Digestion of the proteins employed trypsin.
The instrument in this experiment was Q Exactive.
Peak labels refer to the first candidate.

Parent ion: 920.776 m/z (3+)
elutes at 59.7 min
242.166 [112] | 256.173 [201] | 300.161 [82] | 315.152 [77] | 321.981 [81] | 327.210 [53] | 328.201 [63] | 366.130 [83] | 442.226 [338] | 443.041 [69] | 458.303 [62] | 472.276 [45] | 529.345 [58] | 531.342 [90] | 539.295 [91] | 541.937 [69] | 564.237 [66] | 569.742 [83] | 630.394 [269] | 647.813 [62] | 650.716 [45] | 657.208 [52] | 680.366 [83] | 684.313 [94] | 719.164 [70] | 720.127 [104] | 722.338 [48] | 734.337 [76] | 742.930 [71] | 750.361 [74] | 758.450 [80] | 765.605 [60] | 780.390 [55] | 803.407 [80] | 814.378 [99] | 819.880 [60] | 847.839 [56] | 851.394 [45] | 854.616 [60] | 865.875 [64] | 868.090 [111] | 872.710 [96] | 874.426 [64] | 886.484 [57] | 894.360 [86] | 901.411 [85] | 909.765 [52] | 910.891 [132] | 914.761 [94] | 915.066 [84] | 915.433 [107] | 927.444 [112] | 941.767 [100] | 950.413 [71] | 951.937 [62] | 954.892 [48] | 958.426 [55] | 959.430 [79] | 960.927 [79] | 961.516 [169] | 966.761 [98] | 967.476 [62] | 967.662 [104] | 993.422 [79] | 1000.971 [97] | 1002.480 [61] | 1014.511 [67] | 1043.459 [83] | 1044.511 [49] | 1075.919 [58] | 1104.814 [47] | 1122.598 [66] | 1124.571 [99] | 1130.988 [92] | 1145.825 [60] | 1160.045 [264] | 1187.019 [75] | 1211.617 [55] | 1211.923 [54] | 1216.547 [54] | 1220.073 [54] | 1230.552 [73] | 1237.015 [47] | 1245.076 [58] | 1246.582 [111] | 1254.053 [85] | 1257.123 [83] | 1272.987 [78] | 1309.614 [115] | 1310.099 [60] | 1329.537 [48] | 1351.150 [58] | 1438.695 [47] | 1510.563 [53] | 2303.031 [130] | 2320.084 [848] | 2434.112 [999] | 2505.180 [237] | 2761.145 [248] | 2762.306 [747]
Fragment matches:
y4: 458.303
y5 +A: 529.345
y6 +T: 630.394
y7 +Q: 758.450
y12: 1438.695
y16(2+): 967.476
y20(2+): 1160.045
y21 +D: 2434.112
y22 +A: 2505.180
y23(2+) +L: 1309.614
b5: 442.226
b17(2+): 958.426
b21: 2303.031
y3-17: 328.201
y17-17(2+): 1002.480
b8-18: 722.338
b18-17(2+): 993.422
p-18(3+): 914.761
int. YDS: 366.130
Call: AALADPSNSVHQMWEYDSQTALVAR
Reliability: highly likely
Calculated mass: 2759.2973 Da
Bonds covered: 11 of 24
Precursor neutral mass: 2759.306 Da
Residues whose order the peaks leave open: P6-S9, V10-M13, W14-D17, L22-R25